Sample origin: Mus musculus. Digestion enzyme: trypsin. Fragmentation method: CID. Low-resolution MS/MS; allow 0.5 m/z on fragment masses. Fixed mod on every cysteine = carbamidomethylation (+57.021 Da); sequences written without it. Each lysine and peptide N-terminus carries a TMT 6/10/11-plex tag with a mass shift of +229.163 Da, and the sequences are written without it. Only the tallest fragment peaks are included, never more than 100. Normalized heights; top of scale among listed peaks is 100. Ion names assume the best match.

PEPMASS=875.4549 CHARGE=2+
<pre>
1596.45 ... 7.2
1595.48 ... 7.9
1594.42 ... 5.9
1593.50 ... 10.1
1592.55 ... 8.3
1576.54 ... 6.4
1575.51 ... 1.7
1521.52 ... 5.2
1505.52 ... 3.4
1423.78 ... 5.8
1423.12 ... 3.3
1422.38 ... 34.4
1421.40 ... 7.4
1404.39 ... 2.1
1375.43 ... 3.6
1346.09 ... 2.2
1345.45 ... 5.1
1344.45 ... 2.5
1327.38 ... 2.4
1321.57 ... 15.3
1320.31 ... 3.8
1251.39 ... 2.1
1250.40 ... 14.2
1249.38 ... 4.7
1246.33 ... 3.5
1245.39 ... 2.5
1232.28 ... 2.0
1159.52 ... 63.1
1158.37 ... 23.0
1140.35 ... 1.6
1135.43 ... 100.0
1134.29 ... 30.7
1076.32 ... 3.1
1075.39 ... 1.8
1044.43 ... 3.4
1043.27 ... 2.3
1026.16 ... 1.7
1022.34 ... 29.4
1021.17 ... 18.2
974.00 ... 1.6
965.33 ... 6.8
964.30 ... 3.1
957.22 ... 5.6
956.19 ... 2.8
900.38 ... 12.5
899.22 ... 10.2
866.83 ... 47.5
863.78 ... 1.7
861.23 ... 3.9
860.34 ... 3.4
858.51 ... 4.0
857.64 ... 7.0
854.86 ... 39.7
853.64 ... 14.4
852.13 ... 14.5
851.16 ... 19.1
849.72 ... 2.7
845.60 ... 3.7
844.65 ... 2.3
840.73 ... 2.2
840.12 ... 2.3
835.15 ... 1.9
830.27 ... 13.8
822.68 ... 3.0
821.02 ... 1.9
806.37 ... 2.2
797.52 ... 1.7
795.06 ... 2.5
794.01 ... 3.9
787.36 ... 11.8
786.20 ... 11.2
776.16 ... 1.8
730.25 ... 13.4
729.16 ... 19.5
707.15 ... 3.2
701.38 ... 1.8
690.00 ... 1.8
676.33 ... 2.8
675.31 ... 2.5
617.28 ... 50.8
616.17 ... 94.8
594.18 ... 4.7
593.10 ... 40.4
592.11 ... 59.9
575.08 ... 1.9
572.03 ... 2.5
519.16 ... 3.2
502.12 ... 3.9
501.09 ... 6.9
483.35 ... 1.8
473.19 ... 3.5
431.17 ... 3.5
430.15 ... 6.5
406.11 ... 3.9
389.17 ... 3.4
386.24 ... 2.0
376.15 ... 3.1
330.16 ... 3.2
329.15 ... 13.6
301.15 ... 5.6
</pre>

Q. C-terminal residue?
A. Arginine, i.e. R.

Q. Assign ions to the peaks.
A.
| m/z | ion |
|---|---|
| 301.15 | a1 |
| 329.15 | b1 |
| 430.15 | b2 |
| 473.19 | a3 |
| 501.09 | b3 |
| 575.08 | y5-NH3 |
| 592.11 | y5 |
| 616.17 | b4 |
| 617.28 | b4 iso1 |
| 707.15 | y6 |
| 729.16 | b5 |
| 786.20 | b6 |
| 851.16 | y8 |
| 899.22 | b7 |
| 956.19 | b8 |
| 964.30 | y9 |
| 1021.17 | y10 |
| 1043.27 | b9 |
| 1134.29 | y11 |
| 1140.35 | b10-H2O |
| 1158.37 | b10 |
| 1232.28 | y12-NH3 |
| 1245.39 | b11 |
| 1249.38 | y12 |
| 1320.31 | y13 |
| 1344.45 | b12 |
| 1404.39 | y14-NH3 |
| 1421.40 | y14 |
| 1575.51 | b14 |

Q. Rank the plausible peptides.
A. VTADIGLGSDSVCAR (0.99)

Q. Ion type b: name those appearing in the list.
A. b1, b2, b3, b4, b5, b6, b7, b8, b9, b10, b11, b12 and b14.

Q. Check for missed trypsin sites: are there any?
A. None.